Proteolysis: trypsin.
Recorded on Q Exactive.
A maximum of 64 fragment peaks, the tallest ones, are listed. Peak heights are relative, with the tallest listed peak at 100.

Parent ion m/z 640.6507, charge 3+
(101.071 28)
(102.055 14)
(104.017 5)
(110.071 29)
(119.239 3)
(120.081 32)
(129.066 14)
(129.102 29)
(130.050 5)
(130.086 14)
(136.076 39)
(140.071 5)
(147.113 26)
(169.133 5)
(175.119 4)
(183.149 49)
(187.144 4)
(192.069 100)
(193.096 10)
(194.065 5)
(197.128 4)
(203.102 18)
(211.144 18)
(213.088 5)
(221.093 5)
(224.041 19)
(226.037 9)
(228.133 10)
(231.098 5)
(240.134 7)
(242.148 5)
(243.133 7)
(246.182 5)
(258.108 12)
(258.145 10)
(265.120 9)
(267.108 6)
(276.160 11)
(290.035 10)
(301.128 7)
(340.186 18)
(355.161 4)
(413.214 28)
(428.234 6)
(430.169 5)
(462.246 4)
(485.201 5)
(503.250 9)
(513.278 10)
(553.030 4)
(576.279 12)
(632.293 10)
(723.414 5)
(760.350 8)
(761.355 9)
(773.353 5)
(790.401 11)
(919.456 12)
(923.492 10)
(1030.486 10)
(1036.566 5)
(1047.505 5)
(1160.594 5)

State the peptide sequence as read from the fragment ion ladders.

Precursor neutral mass is 1918.930 Da (m/z 640.6507, charge state 3+).

From the C-terminus, the y series, with water plus one proton (19.018) as its origin:
y1 147.113: +128.095 = K
y3 413.214: +266.101 = tentatively E + H, order unknown
y4 576.279: +163.065 = Y
y6 790.401: +214.122 = tentatively L/I + T, order unknown
y7 919.456: +129.055 = E
y8 1047.505: +128.049 = Q
y9 1160.594: +113.089 = L/I
The gap from the last y ion to the whole peptide (MH+) is 759.34, which corresponds to a gap that this step does not resolve

Beginning at a proton (1.007), read the b ions from the N-terminus:
b2 211.144: +210.137 = tentatively L/I + P, order unknown
b3 340.186: +129.042 = E
b4 503.250: +163.064 = Y
b5 632.293: +129.043 = E
b6 760.350: +128.057 = Q

These singly charged ions give only part of the sequence: [gap 210.137]EYEQLQE[gap 214.122]Y[gap 266.101]K. L is written for L/I.

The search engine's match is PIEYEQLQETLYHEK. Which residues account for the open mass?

Gap 210.137 -> PI (210.137)
Gap 214.122 -> TL (214.132)
Gap 266.101 -> HE (266.102)
Whole peptide: calculated 1918.931 Da, measured 1918.930.

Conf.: near certain, 99%
Fragment assignments: 147.113 y1; 413.214 y3; 576.279 y4; 790.401 y6; 919.456 y7; 1047.505 y8; 1160.594 y9; 211.144 b2; 340.186 b3; 503.250 b4; 632.293 b5; 760.350 b6; 129.102 y1-18; 130.086 y1-17; 258.145 y2-18; 1030.486 y8-17; 183.149 a2; 203.102 int. ET-28; 213.088 int. ET-18; 231.098 int. ET; 242.148 int. QL; 243.133 int. IE; 258.108 int. EQ; 267.108 int. HE; 301.128 int. YH; 430.169 int. YHE; 101.071 imm(Q); 102.055 imm(E); 110.071 imm(H); 136.076 imm(Y)